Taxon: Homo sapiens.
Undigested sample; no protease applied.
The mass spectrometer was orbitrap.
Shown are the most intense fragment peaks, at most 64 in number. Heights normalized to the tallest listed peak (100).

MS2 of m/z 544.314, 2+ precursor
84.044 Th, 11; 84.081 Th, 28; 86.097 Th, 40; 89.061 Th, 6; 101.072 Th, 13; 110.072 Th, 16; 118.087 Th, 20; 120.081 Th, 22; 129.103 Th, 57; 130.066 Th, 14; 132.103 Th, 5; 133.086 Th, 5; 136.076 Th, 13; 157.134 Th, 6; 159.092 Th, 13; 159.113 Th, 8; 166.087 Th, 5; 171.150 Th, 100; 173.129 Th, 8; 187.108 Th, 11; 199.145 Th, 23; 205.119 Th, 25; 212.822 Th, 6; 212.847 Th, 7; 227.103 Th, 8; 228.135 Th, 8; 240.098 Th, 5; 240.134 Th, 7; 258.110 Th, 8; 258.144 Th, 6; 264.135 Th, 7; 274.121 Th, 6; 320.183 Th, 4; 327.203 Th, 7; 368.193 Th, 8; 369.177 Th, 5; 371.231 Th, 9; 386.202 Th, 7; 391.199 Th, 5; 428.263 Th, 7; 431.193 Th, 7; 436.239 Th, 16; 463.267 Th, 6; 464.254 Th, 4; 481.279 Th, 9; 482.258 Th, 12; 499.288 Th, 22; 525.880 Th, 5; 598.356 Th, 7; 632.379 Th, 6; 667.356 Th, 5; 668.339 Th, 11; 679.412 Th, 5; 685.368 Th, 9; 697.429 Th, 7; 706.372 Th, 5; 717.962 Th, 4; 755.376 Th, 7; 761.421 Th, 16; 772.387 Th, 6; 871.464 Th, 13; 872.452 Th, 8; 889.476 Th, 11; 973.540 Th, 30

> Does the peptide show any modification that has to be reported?
No, nothing to report.

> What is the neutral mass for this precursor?
In daltons, 1086.613, from (m/z − 1.00728) × 2.

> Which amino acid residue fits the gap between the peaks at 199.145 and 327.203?
They sit 128.058 apart, and that matches glutamine (Q) (residue mass 128.059).

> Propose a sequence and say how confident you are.
VVQEKIWSV
Reliability: high
Lower-ranked matches: -

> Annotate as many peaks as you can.
84.044 [Imm-E-H2O], 84.081 [Imm-K-NH3], 86.097 [Imm-L/I], 101.072 [Imm-Q], 118.087 [y1], 159.092 [Imm-W], 171.150 [a2], 187.108 [y2-H2O], 199.145 [b2], 205.119 [y2], 228.135 [int VQ], 240.098 [int QE-H2O], 240.134 [int EK-H2O], 258.110 [int QE], 258.144 [int EK], 274.121 [int WS], 327.203 [b3], 368.193 [int QEK-H2O], 371.231 [int EKI], 386.202 [int QEK], 391.199 [y3], 436.239 [y7-H2O^2], 499.288 [int QEKI], 632.379 [y5], 679.412 [b6-H2O], 697.429 [b6], 761.421 [y6], 871.464 [y7-H2O], 872.452 [y7-NH3], 889.476 [y7]

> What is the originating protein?
MAM domain-containing protein 2 (MAMDC2, Q7Z304), residues 438 to 446.

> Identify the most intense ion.
At m/z 171.150: a2, corresponding to the first 2 residues (VV), charge 1+, minus CO.